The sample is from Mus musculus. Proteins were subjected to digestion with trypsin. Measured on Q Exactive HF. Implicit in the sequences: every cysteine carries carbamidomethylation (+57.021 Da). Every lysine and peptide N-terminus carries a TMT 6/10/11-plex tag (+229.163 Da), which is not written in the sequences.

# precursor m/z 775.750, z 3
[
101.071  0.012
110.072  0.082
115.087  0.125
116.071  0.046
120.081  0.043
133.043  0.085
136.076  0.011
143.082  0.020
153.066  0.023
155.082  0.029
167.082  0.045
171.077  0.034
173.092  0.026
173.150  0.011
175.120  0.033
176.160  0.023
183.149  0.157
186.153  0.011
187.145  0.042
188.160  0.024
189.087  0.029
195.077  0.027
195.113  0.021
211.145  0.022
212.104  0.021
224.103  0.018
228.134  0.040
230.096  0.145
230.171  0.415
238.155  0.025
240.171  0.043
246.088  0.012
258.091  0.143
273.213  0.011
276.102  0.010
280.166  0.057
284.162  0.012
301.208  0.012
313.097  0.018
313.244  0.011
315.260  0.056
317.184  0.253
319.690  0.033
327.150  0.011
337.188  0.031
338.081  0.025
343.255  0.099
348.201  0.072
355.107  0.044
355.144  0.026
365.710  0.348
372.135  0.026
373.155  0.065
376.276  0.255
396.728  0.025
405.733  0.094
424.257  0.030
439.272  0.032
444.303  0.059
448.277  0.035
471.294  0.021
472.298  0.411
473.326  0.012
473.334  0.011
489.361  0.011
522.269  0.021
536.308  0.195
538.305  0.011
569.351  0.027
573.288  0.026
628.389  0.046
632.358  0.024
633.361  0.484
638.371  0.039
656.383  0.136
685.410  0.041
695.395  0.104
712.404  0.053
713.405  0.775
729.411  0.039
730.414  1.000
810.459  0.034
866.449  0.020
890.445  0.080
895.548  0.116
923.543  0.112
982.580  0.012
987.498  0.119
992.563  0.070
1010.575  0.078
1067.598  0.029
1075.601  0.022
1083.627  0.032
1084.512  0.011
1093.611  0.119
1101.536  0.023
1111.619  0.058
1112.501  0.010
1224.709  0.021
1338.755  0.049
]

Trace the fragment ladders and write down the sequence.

Precursor m/z = 775.750, charge = 3+, neutral mass = 2324.228 Da.

From a start of water plus a proton (19.018), the y ions read from the C-terminal end:
y1 376.276: +357.258 = K(+229.16)
y2 536.308: +160.032 = C(+57.02)
y3 633.361: +97.053 = P
y4 730.414: +97.053 = P
y5 890.445: +160.031 = C(+57.02)
y6 987.498: +97.053 = P
y7 1101.536: +114.038 = N
Mass difference, last y ion to MH+: 1223.70 = a stretch of undetermined residues

b series from the N-terminal end, starting value H+ (1.007):
b1 343.255: +342.248 = L/I with the terminal +229.16
b2 472.298: +129.043 = E
b3 569.351: +97.053 = P
b4 656.383: +87.032 = S
b5 713.405: +57.022 = G
b6 810.459: +97.054 = P
b7 923.543: +113.084 = L/I
b8 1010.575: +87.032 = S
b9 1111.619: +101.044 = T
b10 1224.709: +113.090 = L/I
b11 1338.755: +114.046 = N

Peptide: LEPSGPISTINPCPPCK | calculated mass: 2324.227 Da. The masses do not tell L from I, so that choice is not read from the ladders.

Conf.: high, 99%
Peak identities: {"imm. C(cam)": 133.043, "int. GP": 155.082, "int. ST-H2O": 171.077, "int. PI-CO": 183.149, "int. ST": 189.087, "int. PP": 195.113, "int. PI": 211.145, "int. NP": 212.104, "int. IN": 228.134, "int. PC-CO": 230.096, "whole tag": 230.171, "int. PC": 258.091, "a1": 315.260, "y3++": 317.184, "b1": 343.255, "int. PCP": 355.144, "y4++": 365.710, "int. NPC": 372.135, "y1": 376.276, "a2": 444.303, "b2": 472.298, "y2": 536.308, "b3": 569.351, "a4": 628.389, "y3": 633.361, "b4-H2O": 638.371, "b4": 656.383, "a5": 685.410, "b5-H2O": 695.395, "y4-H2O": 712.404, "b5": 713.405, "y4": 730.414, "b6": 810.459, "y5": 890.445, "a7": 895.548, "b7": 923.543, "a8": 982.580, "y6": 987.498, "b8-H2O": 992.563, "b8": 1010.575, "a9": 1083.627, "y7-NH3": 1084.512, "b9-H2O": 1093.611, "y7": 1101.536, "b9": 1111.619, "b10": 1224.709, "b11": 1338.755}